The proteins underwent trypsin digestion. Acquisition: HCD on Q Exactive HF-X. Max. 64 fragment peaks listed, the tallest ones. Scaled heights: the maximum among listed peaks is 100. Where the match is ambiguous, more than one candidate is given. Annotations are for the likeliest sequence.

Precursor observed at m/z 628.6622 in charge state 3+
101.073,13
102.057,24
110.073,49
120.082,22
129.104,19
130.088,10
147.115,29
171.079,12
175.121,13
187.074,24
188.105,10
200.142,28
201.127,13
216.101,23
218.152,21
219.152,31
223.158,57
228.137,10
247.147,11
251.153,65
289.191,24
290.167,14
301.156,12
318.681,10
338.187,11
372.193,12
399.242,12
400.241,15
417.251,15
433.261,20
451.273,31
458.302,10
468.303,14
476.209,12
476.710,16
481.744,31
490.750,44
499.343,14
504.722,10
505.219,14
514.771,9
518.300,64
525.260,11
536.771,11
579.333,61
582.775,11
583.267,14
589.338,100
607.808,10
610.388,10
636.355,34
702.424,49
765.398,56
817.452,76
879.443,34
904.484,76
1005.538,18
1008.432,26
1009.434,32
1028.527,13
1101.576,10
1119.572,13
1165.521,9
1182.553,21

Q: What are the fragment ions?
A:
y1+ +K 147.115
y2+ +A 218.152
y3+ +A 289.191
y4+ +Q 417.251
y5+ +T 518.300
y6+ +A 589.338
y7+ +L 702.424
y8+ +D 817.452
y9+ +S 904.484
y10+ +T 1005.538
y11+ +N 1119.572
b2+ +HI 251.153
b3+ +S 338.187
b4+ +L 451.273
b5+ +Q 579.333
b5++ 290.167
b6+ +G 636.355
b6++ 318.681
b7+ +E 765.398
b8+ +N 879.443
b9++ +T 490.750
b11+ +SD 1182.553
y1-H2O+ 129.104
y1-NH3+ 130.088
y2-H2O+ 200.142
y2-NH3+ 201.127
y4-H2O+ 399.242
y11-H2O+ 1101.576
b4-H2O+ 433.261
b9-H2O++ 481.744
b10-H2O++ 525.260
b11-NH3+ 1165.521
b11-H2O++ 582.775
b11-NH3++ 583.267
a2+ 223.158
internal-GE 187.074
internal-NT-CO 188.105
internal-NT 216.101
internal-ATQ 301.156
internal-ATQA 372.193
Q immonium 101.073
E immonium 102.057
H immonium 110.073

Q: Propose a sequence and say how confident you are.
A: HISLQGENTSDLATQAAK (prob. 99%)

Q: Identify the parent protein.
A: Beta-ketoacyl-[acyl-carrier-protein] synthase III (fabH, A0AB35FXZ3, Leuconostoc gelidum), residues 44 to 61; number of other genes with the same peptide: 1.

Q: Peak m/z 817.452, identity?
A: The m/z 817.452 peak is y8+, meaning the last 8 residues (DLATQAAK), charge 1+.

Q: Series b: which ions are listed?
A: b2, b3, b4, b5, b6, b7, b8, b9 and b11.